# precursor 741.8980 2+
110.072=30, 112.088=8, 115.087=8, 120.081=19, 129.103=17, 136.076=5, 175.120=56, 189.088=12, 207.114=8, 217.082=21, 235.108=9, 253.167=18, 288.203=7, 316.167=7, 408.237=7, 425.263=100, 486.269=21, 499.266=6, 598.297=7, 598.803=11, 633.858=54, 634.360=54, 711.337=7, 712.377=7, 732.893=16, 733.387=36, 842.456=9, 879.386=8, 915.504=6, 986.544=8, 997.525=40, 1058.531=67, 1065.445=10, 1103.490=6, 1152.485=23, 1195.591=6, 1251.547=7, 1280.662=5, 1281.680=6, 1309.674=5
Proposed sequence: SELRPFNVDHLR
Estimated confidence: 0.90
Mods: none
Elemental formula: C65H103N21O19
Monoisotopic mass: 1481.7739 Da
Precursor error: +5.1 ppm
Explained intensity: 76%
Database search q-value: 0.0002
Precursor neutral mass: 1481.781 Da
Order not fixed by the main ion series: S1-E2, L3-R4, P5-D9
Ions assigned:
| m/z | ion |
|---|---|
| 175.120 | y1 |
| 288.203 | y2 |
| 425.263 | y3 |
| 997.525 | y8 |
| 499.266 | y8^2 |
| 633.858 | y10^2 |
| 217.082 | b2 |
| 486.269 | b4 |
| 1058.531 | b9 |
| 1195.591 | b10 |
| 598.297 | b10^2 |
| 408.237 | y3-NH3 |
| 712.377 | b6-H2O |
| 189.088 | a2 |
| 732.893 | prec-H2O^2 |
| 733.387 | prec-NH3^2 |
| 110.072 | imm. H |
| 112.088 | imm. R-NH3 |
| 120.081 | imm. F |
| 634.360 | y10^2 isotope |

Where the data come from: Taxonomy: Dictyostelium discoideum. The enzyme used for digestion was trypsin. Recorded with HCD fragmentation (instrument: Q Exactive).